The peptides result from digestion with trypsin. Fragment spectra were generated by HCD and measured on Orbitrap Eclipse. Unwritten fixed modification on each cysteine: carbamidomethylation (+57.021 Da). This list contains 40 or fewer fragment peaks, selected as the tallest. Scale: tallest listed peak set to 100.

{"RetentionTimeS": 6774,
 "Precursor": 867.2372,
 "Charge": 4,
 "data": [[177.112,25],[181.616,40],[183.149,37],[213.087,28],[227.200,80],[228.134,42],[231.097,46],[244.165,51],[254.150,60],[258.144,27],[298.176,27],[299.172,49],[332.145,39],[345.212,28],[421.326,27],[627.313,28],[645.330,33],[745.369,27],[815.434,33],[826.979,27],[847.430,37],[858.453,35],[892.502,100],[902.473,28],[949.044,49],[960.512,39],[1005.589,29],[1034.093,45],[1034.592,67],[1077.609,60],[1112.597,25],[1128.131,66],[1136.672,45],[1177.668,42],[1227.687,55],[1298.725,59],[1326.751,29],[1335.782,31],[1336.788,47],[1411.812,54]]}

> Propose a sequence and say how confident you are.
GTLMELGISPIVTSGLIMQLLAGAKIIEVGDTPK
Est. probability: 99%

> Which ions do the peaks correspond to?
244.165: y2; 345.212: y3; 745.369: y7; 858.453: y8; 1227.687: y12; 1298.725: y13; 1411.812: y14; 826.979: y16^2; 892.502: y17^2; 949.044: y18^2; 1005.589: y19^2; 1034.093: y20^2; 1077.609: y21^2; 1128.131: y22^2; 1177.668: y23^2; 645.330: b6; 815.434: b8; 1112.597: b11; 254.150: b3-18; 627.313: b6-18; 258.144: int(GIS); 298.176: int(ISP); 1034.592: y20^2 isotope

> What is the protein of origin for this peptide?
DSec61alpha (Sec61alpha, Q8STG9), residues 74 to 107 (other genes whose proteins hold it: 1).

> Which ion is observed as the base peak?
m/z 892.502 represents y17^2, namely the last 17 residues (MQLLAGAKIIEVGDTPK), charge 2+.